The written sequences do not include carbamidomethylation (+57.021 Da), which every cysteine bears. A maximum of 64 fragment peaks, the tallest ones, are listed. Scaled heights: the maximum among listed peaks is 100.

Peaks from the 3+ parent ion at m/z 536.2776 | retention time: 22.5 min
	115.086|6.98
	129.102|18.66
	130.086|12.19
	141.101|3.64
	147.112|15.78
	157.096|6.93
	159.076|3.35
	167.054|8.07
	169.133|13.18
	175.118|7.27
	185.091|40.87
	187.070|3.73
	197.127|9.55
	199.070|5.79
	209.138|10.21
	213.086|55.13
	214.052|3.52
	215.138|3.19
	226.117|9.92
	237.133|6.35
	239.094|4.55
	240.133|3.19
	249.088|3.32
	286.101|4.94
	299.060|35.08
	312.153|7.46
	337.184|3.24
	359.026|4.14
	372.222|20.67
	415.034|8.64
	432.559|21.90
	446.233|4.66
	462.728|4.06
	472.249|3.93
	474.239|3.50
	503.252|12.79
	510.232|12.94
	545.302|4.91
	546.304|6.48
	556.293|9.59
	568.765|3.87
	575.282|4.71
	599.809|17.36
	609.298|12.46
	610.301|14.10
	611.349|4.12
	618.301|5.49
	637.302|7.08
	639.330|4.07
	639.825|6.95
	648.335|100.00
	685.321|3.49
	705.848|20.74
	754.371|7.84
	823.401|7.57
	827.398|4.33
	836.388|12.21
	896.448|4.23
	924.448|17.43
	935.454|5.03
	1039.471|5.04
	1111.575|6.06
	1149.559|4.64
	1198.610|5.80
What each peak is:
  147.112 y1
  372.222 y3
  611.349 y6
  1111.575 y11
  556.293 y11^2
  1198.610 y12
  599.809 y12^2
  648.335 y13^2
  432.559 y13^3
  705.848 y14^2
  754.371 y15^2
  503.252 y15^3
  197.127 b2
  312.153 b3
  618.301 b13^2
  129.102 y1-H2O
  130.086 y1-NH3
  639.330 y13-H2O^2
  639.825 y13-NH3^2
  609.298 b13-H2O^2
  169.133 a2
  240.133 PAA internal
  337.184 PAAP internal
Candidate peptides:
  VPDPSGSAERPAAPQK | 99%
Formula: C68H111N21O24 | Monoisotopic mass: 1605.8111 Da | Share of listed intensity explained: 48% | Cleavages seen: 8 of 15 | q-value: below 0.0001 | Protein's organism: Sparus aurata

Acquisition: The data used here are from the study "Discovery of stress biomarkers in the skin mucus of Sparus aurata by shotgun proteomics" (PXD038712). Taxonomy: Sparus aurata. Conditions of this sample: material: skin mucus; treatment: hypoxia. The digesting enzyme was trypsin. Acquisition instrument: Q Exactive.